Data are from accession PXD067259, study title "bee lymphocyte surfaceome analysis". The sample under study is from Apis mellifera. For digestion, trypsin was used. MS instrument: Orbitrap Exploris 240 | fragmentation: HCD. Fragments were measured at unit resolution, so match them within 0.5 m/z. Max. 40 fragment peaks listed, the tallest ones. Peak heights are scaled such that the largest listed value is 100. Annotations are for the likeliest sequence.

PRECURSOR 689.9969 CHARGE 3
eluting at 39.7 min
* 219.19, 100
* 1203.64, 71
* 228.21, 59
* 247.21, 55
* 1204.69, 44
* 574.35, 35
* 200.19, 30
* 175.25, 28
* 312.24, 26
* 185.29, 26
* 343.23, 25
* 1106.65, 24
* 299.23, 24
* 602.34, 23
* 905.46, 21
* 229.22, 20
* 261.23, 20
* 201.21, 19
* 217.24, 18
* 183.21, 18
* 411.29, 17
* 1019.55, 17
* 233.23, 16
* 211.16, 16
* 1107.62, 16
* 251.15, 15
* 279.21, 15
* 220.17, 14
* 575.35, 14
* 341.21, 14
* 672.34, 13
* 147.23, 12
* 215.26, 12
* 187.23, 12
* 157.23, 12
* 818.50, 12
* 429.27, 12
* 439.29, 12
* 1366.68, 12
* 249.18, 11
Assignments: y1 175.25, y2 312.24, y3 411.29, y4 574.35, y6 818.50, y7 905.46, y8 1019.55, y9 1106.65, y10 1203.64, y10++ 602.34, y11 1366.68, b2 247.21, y5-NH3 672.34, a2 219.19, y4 iso1 575.35, y9 iso1 1107.62, y10 iso1 1204.69
Peptide matches:
1. FVINLDYPSNSEDYVHR (99%)
PTMs: none
Monoisotopic mass: 2066.9698 Da
Precursor error: -0.4 ppm
Explained intensity: 55%
Cleavages seen: 11 of 16
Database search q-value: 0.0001
Organism: Apis mellifera
Residues the ladder does not order: F1-V2, I3-D6, E12-D13